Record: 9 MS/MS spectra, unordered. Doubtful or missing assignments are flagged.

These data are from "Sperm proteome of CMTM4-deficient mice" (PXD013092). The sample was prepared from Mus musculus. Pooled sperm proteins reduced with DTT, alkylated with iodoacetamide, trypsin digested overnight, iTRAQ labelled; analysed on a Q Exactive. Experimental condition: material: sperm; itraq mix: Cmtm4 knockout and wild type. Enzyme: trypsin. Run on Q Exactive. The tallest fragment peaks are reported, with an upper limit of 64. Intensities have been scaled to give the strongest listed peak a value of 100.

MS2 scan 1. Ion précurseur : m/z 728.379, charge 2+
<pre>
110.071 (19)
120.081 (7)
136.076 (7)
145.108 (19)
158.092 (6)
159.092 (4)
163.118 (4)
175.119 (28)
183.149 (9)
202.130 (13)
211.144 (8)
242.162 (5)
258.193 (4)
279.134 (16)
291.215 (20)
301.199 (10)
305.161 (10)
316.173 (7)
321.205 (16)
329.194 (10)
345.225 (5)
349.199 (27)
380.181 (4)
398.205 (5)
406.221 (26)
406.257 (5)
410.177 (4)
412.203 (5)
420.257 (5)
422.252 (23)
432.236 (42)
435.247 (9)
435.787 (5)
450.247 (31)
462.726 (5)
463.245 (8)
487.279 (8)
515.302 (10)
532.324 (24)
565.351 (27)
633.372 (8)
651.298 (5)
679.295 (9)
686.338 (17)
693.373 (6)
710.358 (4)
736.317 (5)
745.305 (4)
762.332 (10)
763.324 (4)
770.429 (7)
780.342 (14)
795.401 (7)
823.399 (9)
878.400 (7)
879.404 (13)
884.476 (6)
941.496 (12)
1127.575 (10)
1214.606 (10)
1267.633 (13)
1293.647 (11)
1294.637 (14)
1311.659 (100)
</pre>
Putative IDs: no peptide assigned

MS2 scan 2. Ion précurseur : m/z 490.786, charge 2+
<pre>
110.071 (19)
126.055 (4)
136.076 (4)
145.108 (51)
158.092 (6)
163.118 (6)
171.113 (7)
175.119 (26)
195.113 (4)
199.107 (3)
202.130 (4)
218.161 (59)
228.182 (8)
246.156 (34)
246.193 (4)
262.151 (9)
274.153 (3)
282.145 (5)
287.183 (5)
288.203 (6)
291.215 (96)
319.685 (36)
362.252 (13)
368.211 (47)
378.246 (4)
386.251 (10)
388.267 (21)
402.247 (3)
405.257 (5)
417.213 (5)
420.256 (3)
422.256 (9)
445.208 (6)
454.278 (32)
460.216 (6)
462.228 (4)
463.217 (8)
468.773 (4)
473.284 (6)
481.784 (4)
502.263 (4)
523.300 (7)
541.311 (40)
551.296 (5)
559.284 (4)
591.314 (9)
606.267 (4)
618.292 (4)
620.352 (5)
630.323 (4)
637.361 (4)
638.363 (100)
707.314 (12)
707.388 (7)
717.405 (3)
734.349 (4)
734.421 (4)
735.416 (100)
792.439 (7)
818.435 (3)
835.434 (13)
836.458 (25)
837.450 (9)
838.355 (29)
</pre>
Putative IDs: no confident match

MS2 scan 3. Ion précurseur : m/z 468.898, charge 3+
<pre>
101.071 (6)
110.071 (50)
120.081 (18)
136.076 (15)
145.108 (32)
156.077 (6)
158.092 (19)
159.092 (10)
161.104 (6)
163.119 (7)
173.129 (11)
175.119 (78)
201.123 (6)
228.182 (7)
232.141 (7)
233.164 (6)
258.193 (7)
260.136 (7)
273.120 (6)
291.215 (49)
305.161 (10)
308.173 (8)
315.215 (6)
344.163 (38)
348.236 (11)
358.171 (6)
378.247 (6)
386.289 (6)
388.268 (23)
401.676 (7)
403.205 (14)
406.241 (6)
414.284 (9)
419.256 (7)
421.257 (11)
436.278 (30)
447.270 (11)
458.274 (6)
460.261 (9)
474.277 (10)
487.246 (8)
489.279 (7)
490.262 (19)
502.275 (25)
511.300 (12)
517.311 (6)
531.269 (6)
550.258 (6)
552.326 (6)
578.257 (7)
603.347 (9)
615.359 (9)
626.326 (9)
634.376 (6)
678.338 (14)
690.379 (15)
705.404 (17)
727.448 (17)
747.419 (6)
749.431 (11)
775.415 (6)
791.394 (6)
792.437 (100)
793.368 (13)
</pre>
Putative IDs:
#1 [iTRAQ4plex]-LC[Carbamidomethyl]C[Carbamidomethyl]HSISLDR - good, 85%
Formula: C54[13C]3H97N18[15N]O18S2
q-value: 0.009
Taxon: Mus musculus
Peak labels:
175.119,y1
110.071,immonium H
145.108,cleaved tag
158.092,y1-NH3
490.262,y4
690.379,y6
603.347,y5
258.193,b1
578.257,b3
401.676,b5²⁺
550.258,a3
273.120,y2-NH3

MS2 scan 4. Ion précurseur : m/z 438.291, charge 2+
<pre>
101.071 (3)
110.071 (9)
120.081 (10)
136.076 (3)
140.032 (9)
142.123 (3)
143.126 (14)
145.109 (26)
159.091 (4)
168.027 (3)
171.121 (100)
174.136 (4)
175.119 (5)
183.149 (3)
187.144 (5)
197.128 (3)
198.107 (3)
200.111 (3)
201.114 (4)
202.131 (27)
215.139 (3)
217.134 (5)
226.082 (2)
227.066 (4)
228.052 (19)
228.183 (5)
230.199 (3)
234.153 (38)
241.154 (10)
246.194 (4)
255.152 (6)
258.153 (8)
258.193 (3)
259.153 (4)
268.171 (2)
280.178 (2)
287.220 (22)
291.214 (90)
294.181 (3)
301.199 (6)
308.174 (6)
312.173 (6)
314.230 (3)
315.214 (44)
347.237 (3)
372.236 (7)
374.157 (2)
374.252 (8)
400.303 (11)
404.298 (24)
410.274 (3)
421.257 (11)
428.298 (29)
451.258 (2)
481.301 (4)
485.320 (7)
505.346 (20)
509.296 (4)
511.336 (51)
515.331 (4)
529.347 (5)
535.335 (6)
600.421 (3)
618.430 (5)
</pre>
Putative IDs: no peptide assigned

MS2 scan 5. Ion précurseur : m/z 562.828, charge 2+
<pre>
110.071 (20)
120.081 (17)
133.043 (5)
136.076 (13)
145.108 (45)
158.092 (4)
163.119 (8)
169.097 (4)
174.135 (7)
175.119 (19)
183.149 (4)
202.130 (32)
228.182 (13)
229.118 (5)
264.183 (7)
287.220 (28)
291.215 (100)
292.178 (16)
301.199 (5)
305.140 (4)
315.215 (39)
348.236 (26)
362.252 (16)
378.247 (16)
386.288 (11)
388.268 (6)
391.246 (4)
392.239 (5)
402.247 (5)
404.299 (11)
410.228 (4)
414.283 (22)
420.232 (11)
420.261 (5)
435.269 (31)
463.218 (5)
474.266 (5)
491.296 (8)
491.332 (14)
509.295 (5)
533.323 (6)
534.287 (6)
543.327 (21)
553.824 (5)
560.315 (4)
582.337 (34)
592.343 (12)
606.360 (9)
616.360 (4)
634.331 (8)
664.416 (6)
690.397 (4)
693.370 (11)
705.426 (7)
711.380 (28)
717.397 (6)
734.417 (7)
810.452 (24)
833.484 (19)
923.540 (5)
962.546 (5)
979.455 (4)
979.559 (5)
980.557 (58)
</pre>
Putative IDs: unidentified

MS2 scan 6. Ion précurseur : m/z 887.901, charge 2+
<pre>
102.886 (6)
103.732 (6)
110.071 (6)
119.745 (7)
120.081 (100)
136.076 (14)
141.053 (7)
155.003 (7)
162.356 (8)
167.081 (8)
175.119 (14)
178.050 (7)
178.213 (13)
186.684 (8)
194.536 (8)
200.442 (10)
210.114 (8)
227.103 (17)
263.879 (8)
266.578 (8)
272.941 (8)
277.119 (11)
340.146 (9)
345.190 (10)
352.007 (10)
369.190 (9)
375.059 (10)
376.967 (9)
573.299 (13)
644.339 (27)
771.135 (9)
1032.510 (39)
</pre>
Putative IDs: none found

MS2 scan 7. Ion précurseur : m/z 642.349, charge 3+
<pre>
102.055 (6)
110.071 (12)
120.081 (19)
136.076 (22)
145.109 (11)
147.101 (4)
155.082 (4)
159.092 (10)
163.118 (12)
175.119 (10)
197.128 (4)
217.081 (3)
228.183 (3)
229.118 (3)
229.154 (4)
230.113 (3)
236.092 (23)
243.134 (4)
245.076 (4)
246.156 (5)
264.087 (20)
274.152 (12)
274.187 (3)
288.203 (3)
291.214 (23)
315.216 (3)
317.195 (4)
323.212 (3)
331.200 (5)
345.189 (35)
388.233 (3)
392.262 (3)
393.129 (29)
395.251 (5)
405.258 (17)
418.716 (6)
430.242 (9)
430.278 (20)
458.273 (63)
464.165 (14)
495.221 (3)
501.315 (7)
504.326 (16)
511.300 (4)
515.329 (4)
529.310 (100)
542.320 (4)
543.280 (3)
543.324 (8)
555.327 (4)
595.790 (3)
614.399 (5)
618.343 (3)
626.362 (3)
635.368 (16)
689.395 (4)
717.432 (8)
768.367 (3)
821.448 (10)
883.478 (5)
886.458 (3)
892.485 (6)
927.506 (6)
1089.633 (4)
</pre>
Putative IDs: no reliable match

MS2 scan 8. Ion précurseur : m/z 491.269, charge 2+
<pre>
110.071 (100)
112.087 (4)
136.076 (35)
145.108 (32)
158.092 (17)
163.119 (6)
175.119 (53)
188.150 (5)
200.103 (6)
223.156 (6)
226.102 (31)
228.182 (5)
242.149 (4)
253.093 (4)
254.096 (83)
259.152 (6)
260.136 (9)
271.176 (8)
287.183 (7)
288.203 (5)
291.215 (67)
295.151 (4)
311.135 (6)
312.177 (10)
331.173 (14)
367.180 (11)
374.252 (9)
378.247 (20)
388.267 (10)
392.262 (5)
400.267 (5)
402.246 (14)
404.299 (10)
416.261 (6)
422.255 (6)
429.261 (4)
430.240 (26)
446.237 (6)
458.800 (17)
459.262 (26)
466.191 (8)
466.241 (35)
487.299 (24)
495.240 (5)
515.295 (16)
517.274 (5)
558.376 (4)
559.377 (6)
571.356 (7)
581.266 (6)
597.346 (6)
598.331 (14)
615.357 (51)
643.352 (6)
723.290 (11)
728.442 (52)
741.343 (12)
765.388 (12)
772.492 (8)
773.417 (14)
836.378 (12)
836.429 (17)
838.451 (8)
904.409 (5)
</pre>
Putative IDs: no confident match

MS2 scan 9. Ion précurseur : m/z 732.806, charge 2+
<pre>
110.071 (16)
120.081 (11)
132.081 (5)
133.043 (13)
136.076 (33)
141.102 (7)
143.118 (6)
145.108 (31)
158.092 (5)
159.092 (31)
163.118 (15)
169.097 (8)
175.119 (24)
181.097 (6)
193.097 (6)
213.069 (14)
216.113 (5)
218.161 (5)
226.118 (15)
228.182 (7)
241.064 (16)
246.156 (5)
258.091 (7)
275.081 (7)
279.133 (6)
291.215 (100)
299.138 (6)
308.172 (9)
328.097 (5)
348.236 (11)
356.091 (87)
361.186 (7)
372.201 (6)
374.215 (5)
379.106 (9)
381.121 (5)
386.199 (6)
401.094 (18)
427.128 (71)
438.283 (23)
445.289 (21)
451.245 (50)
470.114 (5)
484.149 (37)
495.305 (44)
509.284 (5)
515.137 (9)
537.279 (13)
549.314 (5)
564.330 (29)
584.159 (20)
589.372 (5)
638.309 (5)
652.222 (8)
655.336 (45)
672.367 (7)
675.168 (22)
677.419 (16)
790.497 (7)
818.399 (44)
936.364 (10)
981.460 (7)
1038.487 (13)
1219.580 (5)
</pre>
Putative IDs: unidentified